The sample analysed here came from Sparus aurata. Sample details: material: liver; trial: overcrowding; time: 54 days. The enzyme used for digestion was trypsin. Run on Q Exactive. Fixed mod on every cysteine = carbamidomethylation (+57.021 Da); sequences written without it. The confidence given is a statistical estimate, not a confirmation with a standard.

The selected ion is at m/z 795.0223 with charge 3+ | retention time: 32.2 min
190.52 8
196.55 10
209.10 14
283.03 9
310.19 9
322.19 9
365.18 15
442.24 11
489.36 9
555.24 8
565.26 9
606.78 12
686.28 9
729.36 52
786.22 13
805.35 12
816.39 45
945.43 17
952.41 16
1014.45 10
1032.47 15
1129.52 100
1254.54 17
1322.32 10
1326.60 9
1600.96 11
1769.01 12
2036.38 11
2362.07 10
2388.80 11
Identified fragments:
729.36	y7
365.18	y7^2+
816.39	y8 +S
945.43	y9 +E
1032.47	y10 +S
1129.52	y11 +P
565.26	y11^2+
209.10	b2 +HA
805.35	b8
952.41	b9 +F
1254.54	b12 +SNT
1014.45	y10-H2O
606.78	y12-H2O^2+
1326.60	y13-H2O
686.28	b7-H2O
Candidates, best first:
  HAASSYSTFSNTPSESPGNSQAR (90%)
Molecular formula: C98H147N31O39
Calculated mass: 2382.0472 Da
Intensity explained: 70%
Cleavages seen: 8 of 22